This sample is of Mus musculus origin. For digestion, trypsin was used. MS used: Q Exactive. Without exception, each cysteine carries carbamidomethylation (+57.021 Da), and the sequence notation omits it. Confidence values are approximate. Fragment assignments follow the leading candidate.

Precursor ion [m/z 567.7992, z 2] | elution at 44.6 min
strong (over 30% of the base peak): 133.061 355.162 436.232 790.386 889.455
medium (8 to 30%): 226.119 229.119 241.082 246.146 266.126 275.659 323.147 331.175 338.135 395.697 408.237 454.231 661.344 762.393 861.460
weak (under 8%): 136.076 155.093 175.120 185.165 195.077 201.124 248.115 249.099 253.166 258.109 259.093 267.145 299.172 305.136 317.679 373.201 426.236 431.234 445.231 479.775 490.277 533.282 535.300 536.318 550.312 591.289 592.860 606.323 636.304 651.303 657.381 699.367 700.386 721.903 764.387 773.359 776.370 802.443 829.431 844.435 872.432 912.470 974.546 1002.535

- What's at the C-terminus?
  Asparagine (N)

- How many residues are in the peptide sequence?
  Length: 10 residues.

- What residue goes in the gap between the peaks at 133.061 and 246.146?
  The match is leucine or isoleucine (L/I): gap 113.085, residue mass 113.084.

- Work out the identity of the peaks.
  133.061: y1 +N, 246.146: y2 +L, 699.367: y6, 266.126: b2 +HQ, 323.147: b3 +G, 436.232: b4 +L, 533.282: b5 +P, 267.145: b5^2, 661.344: b6 +Q, 331.175: b6^2, 790.386: b7 +E, 395.697: b7^2, 889.455: b8 +V, 445.231: b8^2, 1002.535: b9 +L, 229.119: y2-NH3, 248.115: b2-H2O, 249.099: b2-NH3, 305.136: b3-H2O, 773.359: b7-NH3, 872.432: b8-NH3, 408.237: a4, 762.393: a7, 861.460: a8, 974.546: a9, 226.119: internal PQ, 258.109: internal QE, 299.172: internal QGL, 355.162: internal PQE, 454.231: internal PQEV

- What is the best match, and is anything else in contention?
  {"HQGLPQEVLN": "near certain"}

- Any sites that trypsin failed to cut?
  Count: 0.

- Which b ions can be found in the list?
  b2, b3, b4, b5, b6, b7, b8 and b9.

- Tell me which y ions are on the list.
  y1, y2 and y6.

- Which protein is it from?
  Alpha-S1-casein (CSN1S1, P02662, Bos taurus), residues 23 to 32.